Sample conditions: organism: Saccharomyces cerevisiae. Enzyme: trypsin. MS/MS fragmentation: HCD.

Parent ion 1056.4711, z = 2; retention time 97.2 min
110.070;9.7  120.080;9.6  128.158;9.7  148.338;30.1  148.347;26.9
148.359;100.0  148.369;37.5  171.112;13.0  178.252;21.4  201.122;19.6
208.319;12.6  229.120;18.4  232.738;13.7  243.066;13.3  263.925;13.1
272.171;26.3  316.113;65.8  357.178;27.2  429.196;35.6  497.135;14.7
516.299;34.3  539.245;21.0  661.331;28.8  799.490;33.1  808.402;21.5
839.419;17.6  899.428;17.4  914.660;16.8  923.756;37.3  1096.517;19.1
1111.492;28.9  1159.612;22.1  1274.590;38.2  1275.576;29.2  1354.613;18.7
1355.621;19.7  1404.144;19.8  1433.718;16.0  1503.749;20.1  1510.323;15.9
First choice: GLEFNNYYSSEFPYEPR
ID confidence: 0.90
Molecular formula: C98H130N22O31
Theoretical neutral mass: 2110.9272 Da
Bonds covered: 6 of 16
Measured neutral mass: 2110.928 Da
Residues whose order the peaks leave open: G1-L2, E3-Y7, S9-E11, P13-E15, P16-R17
Peak annotations: 120.080: imm F, 171.112: b2, 272.171: y2, 661.331: y5, 808.402: y6, 1111.492: y9, 1274.590: y10